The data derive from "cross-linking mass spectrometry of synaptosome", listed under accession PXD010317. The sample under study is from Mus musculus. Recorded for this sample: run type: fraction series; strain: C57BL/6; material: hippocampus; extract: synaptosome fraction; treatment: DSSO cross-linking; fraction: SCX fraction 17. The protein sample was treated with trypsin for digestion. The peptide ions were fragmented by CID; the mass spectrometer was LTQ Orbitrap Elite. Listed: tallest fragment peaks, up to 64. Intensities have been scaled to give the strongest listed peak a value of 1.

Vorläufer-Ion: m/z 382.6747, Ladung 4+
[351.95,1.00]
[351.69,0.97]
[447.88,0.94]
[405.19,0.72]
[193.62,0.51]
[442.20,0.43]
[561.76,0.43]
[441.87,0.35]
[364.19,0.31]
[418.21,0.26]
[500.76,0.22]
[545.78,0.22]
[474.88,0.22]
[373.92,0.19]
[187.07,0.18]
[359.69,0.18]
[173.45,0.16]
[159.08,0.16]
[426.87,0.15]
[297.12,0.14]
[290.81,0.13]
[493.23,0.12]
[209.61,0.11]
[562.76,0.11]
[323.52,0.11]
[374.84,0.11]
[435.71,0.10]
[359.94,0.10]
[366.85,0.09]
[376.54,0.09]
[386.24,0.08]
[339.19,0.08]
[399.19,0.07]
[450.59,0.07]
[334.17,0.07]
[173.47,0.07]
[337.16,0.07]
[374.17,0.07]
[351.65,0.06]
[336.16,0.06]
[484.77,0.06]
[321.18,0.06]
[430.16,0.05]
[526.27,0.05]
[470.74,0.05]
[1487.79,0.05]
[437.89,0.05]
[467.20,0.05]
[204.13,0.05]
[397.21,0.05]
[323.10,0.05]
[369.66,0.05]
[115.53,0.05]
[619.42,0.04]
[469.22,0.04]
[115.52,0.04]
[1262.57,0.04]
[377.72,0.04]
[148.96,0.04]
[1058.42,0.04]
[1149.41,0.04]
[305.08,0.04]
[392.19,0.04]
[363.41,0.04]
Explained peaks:
447.88,y11^3
405.19,y10^3
187.07,b2
159.08,a2
297.12,b3-H2O
290.81,y7^3
493.23,y8^2
435.71,y7^2
366.85,y9^3
336.16,y11^4
430.16,b4
392.19,y6^2
Matches:
1. DAQDLDSGREHER - near certain
Mods: none; Matched intensity: 26%; Bond coverage: 6 of 12; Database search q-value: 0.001; Source protein: RUN and FYVE domain-containing protein 1 (Rufy1, Q8BIJ7); Protein positions: 292-304; Precursor neutral mass: 1526.670 Da; Residues whose order the peaks leave open: D1-A2, G8-R13